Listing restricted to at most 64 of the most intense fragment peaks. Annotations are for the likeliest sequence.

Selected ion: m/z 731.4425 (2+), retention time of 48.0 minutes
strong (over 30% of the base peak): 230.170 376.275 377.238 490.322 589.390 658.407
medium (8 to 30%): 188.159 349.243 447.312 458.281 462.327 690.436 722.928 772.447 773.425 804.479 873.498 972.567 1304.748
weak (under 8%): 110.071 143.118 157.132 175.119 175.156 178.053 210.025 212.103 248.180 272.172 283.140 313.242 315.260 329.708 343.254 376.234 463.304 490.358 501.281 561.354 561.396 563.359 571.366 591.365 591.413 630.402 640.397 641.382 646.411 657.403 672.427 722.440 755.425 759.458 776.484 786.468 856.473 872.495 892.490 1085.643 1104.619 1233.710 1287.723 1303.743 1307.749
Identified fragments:
y1	376.275
y2	447.312
y3	561.354
y4	658.407
y4 2+	329.708
y5	772.447
y6	873.498
y7	972.567
y8	1085.643
b1	377.238
b2	490.322
b3	589.390
b4	690.436
b5	804.479
y4-H2O	640.397
y4-NH3	641.382
y5-NH3	755.425
y6-NH3	856.473
b4-H2O	672.427
b5-H2O	786.468
a1	349.243
a2	462.327
a3	561.396
a5	776.484
precursor-H2O 2+	722.440
precursor-NH3 2+	722.928
int NP	212.103
int PNA	283.140
whole tag	230.170
Best candidate: (tmt)-FIVTNPNAK(tmt)
Confidence in the match: 99%
Chemical formula: C62[13C]8H114N14[15N]2O17
Calculated mass: 1460.8757 Da
Intensity explained: 79%
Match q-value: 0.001
Order not fixed by the main ion series: none

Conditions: Proteolysis: trypsin.